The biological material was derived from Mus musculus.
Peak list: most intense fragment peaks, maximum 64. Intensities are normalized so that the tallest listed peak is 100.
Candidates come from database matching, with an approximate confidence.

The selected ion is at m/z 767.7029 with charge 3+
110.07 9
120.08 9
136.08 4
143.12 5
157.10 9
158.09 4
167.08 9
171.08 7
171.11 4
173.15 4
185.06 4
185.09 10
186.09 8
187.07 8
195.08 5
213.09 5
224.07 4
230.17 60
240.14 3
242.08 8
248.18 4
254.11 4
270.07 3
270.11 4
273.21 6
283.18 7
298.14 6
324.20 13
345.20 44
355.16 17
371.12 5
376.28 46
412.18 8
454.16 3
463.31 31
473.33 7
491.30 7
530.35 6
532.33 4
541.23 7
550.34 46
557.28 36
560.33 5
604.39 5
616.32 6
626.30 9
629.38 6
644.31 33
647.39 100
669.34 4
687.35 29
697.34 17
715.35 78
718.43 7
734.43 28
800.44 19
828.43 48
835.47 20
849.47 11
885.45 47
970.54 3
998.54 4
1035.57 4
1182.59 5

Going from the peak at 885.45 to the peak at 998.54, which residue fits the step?
The residue mass of leucine or isoleucine (L/I) is 113.08, which matches the gap of 113.09.

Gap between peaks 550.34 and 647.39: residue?
Between the peaks lies a gap of 97.05, matching proline (P), for which the residue mass is 97.05.

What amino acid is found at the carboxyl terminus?
That is lysine (K).

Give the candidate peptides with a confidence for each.
[+229.1629]-DPDSALGIS[+79.9663]DGETSPSSK[+229.1629], probability 0.98

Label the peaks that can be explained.
376.28 [y1] | 463.31 [y2] | 550.34 [y3] | 647.39 [y4] | 324.20 [y4++] | 734.43 [y5] | 835.47 [y6] | 345.20 [b1] | 557.28 [b3] | 644.31 [b4] | 715.35 [b5] | 828.43 [b6] | 885.45 [b7] | 998.54 [b8] | 532.33 [y3-H2O] | 629.38 [y4-H2O] | 626.30 [b4-H2O] | 697.34 [b5-H2O] | 1182.59 [b10-H3PO4] | 616.32 [a4] | 687.35 [a5] | 800.44 [a6] | 970.54 [a8] | 143.12 [int. LG-CO] | 157.10 [int. SP-CO] | 167.08 [int. SP-H2O] | 171.11 [int. LG] | 185.09 [int. SP] | 187.07 [int. GE] | 213.09 [int. PD] | 230.17 [whole tag]

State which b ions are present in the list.
b1, b3, b4, b5, b6, b7 and b8.

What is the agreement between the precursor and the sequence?
The calculated m/z comes out at 767.7015, for an error of +1.8 ppm.

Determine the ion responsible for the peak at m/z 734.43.
The peak at m/z 734.43 is y5: the last 5 residues (SPSSK), charge 1+.